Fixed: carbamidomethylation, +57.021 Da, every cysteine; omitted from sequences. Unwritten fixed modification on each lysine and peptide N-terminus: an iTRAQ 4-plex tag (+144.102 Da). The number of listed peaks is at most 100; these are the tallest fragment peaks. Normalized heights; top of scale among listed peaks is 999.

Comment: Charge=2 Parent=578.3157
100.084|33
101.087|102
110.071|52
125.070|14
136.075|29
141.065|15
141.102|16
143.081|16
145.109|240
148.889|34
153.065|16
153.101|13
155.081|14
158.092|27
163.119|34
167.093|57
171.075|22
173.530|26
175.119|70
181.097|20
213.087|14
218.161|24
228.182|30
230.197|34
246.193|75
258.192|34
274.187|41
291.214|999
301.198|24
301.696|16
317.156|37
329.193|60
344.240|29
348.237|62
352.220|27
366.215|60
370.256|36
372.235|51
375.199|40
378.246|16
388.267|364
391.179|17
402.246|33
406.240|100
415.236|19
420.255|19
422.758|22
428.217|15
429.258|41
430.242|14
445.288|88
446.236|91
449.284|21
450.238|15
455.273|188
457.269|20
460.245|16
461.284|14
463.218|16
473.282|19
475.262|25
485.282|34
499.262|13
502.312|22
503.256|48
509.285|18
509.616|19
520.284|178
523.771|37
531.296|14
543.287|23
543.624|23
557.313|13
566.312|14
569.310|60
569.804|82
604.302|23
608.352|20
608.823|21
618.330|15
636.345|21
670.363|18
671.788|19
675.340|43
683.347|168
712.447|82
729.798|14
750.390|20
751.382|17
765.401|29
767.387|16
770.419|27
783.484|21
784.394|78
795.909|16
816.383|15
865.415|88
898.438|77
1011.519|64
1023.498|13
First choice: LNTYNDK
P(correct): 0.99
Mods: only the fixed ones
Calculated mass: 1154.6175 Da
Mass error: -0.6 ppm
Intensity explained: 52%
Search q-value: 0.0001
From protein: Collagen alpha-1(XII) chain (COL12A1, Q99715)
Observed mass: 1154.617 Da
Stretches of unproven order: none
What each peak is: 136.075 = Y immonium, 145.109 = whole tag, 230.197 = a1, 258.192 = b1, 274.187 = y1-NH3, 291.214 = y1, 344.240 = a2, 372.235 = b2, 406.240 = y2, 445.288 = a3, 455.273 = b3-H2O, 473.282 = b3, 503.256 = y3-NH3, 520.284 = y3, 569.310 = prec-H2O 2+, 569.804 = prec-NH3 2+, 608.352 = a4, 618.330 = b4-H2O, 636.345 = b4, 683.347 = y4, 750.390 = b5, 784.394 = y5, 865.415 = b6, 898.438 = y6

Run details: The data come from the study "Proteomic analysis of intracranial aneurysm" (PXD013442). The sample was taken from Homo sapiens. The sample: material: brain vessel tissue; groups in itraq mix: control and three intracranial aneurysm subgroups (pooled). The sample was digested using trypsin. The measurements used LTQ Orbitrap as the mass spectrometer and HCD for fragmentation.